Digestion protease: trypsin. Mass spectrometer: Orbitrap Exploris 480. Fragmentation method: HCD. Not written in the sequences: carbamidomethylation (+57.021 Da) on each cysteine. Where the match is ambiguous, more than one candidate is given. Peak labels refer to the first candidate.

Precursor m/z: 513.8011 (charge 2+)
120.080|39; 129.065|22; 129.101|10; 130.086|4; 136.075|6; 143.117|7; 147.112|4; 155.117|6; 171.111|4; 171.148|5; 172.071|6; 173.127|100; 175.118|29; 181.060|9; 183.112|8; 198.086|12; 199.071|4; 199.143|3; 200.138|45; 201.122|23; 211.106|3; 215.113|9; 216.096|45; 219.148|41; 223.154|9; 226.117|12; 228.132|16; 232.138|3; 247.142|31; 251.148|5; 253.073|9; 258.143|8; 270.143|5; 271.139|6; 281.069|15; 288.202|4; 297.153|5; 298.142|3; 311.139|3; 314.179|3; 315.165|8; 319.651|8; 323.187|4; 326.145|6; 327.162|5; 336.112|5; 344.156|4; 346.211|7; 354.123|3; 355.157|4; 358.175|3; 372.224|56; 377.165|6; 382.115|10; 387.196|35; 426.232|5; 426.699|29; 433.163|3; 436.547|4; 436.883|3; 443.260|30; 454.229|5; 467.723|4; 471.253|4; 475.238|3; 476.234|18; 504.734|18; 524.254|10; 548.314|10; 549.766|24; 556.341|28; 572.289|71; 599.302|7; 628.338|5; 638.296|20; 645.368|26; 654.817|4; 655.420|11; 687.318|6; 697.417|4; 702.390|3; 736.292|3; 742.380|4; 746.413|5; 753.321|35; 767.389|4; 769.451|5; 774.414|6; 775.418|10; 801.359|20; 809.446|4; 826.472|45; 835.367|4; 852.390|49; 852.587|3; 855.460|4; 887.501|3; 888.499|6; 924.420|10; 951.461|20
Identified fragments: 129.101 = y1-18; 130.086 = y1-17; 147.112 = y1; 173.127 = a2; 183.112 = b2-18; 201.122 = b2; 258.143 = b3; 271.139 = int GNV; 297.153 = int APQ; 355.157 = b4-17; 372.224 = y3; 426.232 = y4-17; 443.260 = y4; 454.229 = b5-17; 471.253 = b5; 556.341 = y5; 769.451 = y7; 809.446 = y8-17; 826.472 = y8
Shortlist:
1. SLGNVIAPQK [99%]
Mass error: +0.7 ppm | Backbone bonds with an ion: 6 of 9 | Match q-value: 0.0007 | Precursor neutral mass: 1025.588 Da | Residues whose order the peaks leave open: S1-L2, N4-V5, P8-Q9